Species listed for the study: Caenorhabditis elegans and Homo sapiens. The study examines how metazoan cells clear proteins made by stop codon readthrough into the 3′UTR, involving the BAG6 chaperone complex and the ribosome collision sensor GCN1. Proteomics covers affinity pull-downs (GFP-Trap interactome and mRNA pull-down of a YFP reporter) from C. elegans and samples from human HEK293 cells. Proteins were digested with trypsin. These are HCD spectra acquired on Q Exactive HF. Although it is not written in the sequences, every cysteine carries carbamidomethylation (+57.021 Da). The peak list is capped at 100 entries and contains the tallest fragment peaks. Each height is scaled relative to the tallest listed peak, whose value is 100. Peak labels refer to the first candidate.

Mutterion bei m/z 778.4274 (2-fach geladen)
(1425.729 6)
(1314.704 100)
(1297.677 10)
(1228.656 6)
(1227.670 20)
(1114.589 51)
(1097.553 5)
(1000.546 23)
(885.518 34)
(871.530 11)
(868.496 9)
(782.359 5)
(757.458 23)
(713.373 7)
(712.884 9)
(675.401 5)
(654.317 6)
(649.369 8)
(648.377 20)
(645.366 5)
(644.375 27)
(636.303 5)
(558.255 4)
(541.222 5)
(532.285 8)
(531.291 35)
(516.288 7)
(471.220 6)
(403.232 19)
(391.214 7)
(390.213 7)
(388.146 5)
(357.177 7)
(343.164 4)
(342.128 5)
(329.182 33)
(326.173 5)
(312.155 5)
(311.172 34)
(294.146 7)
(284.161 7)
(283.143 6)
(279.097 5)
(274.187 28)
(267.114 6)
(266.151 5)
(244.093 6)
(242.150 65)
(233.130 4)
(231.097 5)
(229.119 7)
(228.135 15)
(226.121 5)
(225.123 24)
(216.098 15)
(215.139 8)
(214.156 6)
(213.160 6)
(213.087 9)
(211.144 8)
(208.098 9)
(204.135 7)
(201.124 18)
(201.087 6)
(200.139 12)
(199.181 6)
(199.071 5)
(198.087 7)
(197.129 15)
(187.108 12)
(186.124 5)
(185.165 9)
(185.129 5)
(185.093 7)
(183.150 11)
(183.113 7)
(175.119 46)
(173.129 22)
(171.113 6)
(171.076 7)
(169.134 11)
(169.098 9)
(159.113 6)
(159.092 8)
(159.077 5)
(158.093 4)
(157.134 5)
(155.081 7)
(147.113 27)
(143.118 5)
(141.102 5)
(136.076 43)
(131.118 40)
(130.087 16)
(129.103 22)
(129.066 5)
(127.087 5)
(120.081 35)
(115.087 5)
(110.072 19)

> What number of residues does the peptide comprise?
Residues: 13.

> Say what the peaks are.
175.119 is y1 +R | 274.187 is y2 +V | 403.232 is y3 +E | 531.291 is y4 +Q | 644.375 is y5 +I | 757.458 is y6 +L | 885.518 is y7 +Q | 1000.546 is y8 +D | 1114.589 is y9 +N | 1227.670 is y10 +L | 1314.704 is y11 +S | 242.150 is b2 +IQ | 329.182 is b3 +S | 158.093 is y1-NH3 | 868.496 is y7-NH3 | 1097.553 is y9-NH3 | 1297.677 is y11-NH3 | 1425.729 is y12-NH3 | 712.884 is y12-H2O^2 | 713.373 is y12-NH3^2 | 225.123 is b2-NH3 | 311.172 is b3-H2O | 312.155 is b3-NH3 | 654.317 is b6-NH3 | 214.156 is a2 | 173.129 is int SL-CO | 183.113 is int SL-H2O | 198.087 is int QS-H2O | 200.139 is int LN-CO | 201.124 is int SL | 216.098 is int QS | 228.135 is int LN | 229.119 is int EV | 244.093 is int DQ | 343.164 is int LND | 357.177 is int DQL | 471.220 is int LNDQ

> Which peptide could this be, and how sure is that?
- IQSLNDQLIQEVR 0.99

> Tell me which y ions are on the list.
y1, y2, y3, y4, y5, y6, y7, y8, y9, y10 and y11.